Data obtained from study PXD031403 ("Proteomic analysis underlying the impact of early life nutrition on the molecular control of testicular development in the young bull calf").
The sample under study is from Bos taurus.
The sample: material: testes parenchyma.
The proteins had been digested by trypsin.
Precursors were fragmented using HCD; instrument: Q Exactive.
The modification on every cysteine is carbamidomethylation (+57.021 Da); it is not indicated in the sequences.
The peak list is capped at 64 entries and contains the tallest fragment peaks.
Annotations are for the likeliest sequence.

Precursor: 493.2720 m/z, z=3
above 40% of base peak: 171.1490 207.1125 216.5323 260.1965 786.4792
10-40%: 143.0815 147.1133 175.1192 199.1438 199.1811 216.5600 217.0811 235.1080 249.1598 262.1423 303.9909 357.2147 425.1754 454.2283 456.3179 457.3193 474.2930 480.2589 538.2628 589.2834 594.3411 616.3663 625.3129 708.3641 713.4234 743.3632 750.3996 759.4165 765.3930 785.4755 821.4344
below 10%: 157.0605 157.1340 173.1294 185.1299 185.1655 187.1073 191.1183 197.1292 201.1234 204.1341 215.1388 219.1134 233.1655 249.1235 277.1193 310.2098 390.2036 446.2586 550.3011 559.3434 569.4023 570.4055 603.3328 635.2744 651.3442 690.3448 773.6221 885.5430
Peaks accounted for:
- 147.11: y1 +K
- 260.20: y2 +L
- 446.26: y4 +AD
- 559.34: y5 +I
- 616.37: y6 +G
- 713.42: y7 +P
- 357.21: y7++
- 425.18: b4
- 538.26: b5 +L
- 651.34: b6 +I
- 765.39: b7 +N
- 454.23: int PGIAD
Call: GTHELINPGIADLK
Confidence: firm, 99%
PTMs: none | Mass error: +0.4 ppm | Intensity explained: 22% | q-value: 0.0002 | Source protein: G protein subunit beta 1 like (GNB1L, A0AAA9TK64) | Position in protein: 503-516 | Taxon: Bos taurus | Residues the ladder does not order: G1-E4, A11-D12